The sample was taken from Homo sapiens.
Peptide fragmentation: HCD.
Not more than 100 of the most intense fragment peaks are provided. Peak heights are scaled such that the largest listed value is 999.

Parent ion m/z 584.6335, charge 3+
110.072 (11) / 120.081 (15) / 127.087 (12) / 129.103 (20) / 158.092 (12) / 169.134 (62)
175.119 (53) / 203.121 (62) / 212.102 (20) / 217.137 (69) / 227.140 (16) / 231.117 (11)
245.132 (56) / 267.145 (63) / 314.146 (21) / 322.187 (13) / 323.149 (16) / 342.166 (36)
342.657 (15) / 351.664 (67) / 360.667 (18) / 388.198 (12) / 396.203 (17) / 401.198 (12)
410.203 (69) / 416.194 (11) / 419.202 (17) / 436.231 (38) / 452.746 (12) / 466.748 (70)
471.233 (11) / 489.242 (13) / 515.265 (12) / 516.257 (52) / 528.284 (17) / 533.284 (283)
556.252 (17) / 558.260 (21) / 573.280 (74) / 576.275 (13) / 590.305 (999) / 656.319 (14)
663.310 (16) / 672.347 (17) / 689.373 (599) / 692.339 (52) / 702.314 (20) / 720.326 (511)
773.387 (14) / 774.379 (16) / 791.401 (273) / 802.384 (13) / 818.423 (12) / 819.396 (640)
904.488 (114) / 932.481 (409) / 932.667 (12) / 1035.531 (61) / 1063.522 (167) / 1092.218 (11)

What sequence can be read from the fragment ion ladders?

The precursor at m/z 584.6335 with charge 3+ has a neutral mass of 1750.879 Da.

y ladder, starting at 19.018 for water plus a proton, read from the C-terminus:
y1 175.119: +156.101 = R
y2 322.187: +147.068 = F
y3 436.231: +114.044 = N
y4 533.284: +97.053 = P
y5 590.305: +57.021 = G
y6 689.373: +99.068 = V
From the last y ion up to MH+: 1062.51 = a stretch of undetermined residues

Series: b; read from: N-terminus; start: a proton (1.007):
b 388.198: +387.191 = a stretch of undetermined residues
b 489.242: +101.044 = T
b 576.275: +87.033 = S
b 663.310: +87.035 = S
b 720.326: +57.016 = G
b 819.396: +99.070 = V
b 932.481: +113.085 = L/I
b 1063.522: +131.041 = M

Putting the steps together: <387.191>TSSGVLMVGPNFR. This is not a full sequence. I and L are not distinguished.

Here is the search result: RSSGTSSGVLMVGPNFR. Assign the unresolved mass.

RSSG accounts for the 387.191 gap (calc. 387.187).
Calculated mass 1750.878 Da; observed 1750.879 Da.

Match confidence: 0.99
Peaks accounted for:
175.12,y1 +R
322.19,y2 +F
436.23,y3 +N
533.28,y4 +P
267.15,y4^2
590.31,y5 +G
689.37,y6 +V
388.20,b4
489.24,b5 +T
576.28,b6 +S
663.31,b7 +S
720.33,b8 +G
360.67,b8^2
819.40,b9 +V
410.20,b9^2
932.48,b10 +L
466.75,b10^2
1063.52,b11 +M
158.09,y1-NH3
419.20,y3-NH3
516.26,y4-NH3
573.28,y5-NH3
672.35,y6-NH3
314.15,b3-NH3
471.23,b5-H2O
558.26,b6-H2O
323.15,b7-H2O^2
702.31,b8-H2O
351.66,b8-H2O^2
401.20,b9-H2O^2
791.40,a9
904.49,a10
1035.53,a11
203.12,MV-CO internal
212.10,PN internal
217.14,LM-CO internal
231.12,MV internal
245.13,LM internal
416.19,GPNF internal
120.08,imm F